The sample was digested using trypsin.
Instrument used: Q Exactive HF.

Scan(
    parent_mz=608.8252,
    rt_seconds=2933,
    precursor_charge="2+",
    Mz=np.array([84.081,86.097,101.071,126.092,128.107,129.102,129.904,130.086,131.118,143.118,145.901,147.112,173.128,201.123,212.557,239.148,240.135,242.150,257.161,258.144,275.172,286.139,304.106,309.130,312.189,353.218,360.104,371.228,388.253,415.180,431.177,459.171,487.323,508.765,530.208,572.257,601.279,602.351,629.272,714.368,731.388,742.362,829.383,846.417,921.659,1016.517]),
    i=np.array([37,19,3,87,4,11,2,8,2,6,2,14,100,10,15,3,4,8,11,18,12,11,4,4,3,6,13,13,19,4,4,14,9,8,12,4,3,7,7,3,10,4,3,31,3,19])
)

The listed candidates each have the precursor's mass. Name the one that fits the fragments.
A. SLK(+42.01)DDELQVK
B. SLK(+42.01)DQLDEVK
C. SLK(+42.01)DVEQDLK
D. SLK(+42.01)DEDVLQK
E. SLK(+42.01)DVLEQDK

D, which is SLK(+42.01)DEDVLQK. In terms of matched b and y ions, the counts are 9 for A, 7 for B, 8 for C, 12 for D and 7 for E.

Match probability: 99%
Peak annotations: 147.11 (y1 +K), 275.17 (y2 +Q), 388.25 (y3 +L), 487.32 (y4 +V), 602.35 (y5 +D), 731.39 (y6 +E), 846.42 (y7 +D), 1016.52 (y8 +K(+42.01)), 508.77 (y8²⁺), 201.12 (b2 +SL), 371.23 (b3 +K(+42.01)), 829.38 (b7), 129.10 (y1-H2O), 130.09 (y1-NH3), 257.16 (y2-H2O), 258.14 (y2-NH3), 714.37 (y6-NH3), 353.22 (b3-H2O), 173.13 (a2), 242.15 (internal LQ), 286.14 (internal K(+42.01)D), 360.10 (internal DED), 415.18 (internal K(+42.01)DE), 459.17 (internal DEDV), 530.21 (internal K(+42.01)DED), 84.08 (imm(K-NH3)), 86.10 (imm(L/I)), 101.07 (imm(Q)), 126.09 (imm(K(ac)-NH3)), 143.12 (imm(K(ac)))